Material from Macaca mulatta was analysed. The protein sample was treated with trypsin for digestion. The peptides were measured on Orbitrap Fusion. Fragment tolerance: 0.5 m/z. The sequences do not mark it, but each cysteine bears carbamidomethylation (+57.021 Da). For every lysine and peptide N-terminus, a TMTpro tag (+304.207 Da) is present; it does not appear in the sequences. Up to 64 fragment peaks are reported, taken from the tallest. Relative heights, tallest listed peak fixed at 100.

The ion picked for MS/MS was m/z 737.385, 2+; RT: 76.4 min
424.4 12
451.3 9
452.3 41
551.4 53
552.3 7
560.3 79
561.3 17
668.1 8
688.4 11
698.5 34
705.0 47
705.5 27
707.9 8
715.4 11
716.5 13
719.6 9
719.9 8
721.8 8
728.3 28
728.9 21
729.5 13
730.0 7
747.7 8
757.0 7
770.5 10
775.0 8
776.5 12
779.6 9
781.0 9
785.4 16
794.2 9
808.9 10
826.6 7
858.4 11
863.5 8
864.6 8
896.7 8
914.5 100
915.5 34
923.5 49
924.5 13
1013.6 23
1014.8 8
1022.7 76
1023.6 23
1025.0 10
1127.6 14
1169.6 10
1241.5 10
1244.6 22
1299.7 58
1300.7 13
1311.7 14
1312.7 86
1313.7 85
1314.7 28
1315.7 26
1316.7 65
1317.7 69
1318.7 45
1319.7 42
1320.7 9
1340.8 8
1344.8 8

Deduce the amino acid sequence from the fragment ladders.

The uncharged mass of the precursor at m/z 737.385 (2+) is 1472.755 Da.

The y series goes from the C-terminus, and its starting value is water plus a proton (19.018):
y? 560.3: +541.3 = residues left unassigned
y? 776.5: +216.2 = a gap (could be D + T, or E + S, in either order)
y? 923.5: +147.0 = F
y? 1022.7: +99.2 = V
From the last y ion to the whole peptide (MH+): 451.1 = F with the terminal +304.21

b ladder from the N-terminus, baseline proton = 1.007:
b1 452.3: +451.3 = F with the terminal +304.21
b2 551.4: +99.1 = V
b3 698.5: +147.1 = F
b4 785.4: +86.9 = S
b5 914.5: +129.1 = E
b6 1013.6: +99.1 = V
b7 1127.6: +114.0 = N
b9 1299.7: +172.1 = a gap (could be A + T, or D + G, in either order)
From the last b ion up to MH+ less water: 156.1 = R

The steps fix FVFSEVN[172.1]R, where a mass stands for residues that they leave open.

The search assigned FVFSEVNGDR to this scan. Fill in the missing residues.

The gap of 172.1 is GD, calculated 172.048.
Whole peptide: calculated 1472.758 Da, measured 1472.755.

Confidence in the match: confident
Assignments: {"560.3": "y5", "776.5": "y7", "923.5": "y8", "1022.7": "y9", "452.3": "b1", "551.4": "b2", "698.5": "b3", "785.4": "b4", "914.5": "b5", "1013.6": "b6", "1127.6": "b7", "1299.7": "b9", "424.4": "a1", "728.3": "parent-H2O 2+", "552.3": "b2 isotope", "561.3": "y5 isotope", "915.5": "b5 isotope", "924.5": "y8 isotope", "1014.8": "b6 isotope", "1023.6": "y9 isotope", "1300.7": "b9 isotope"}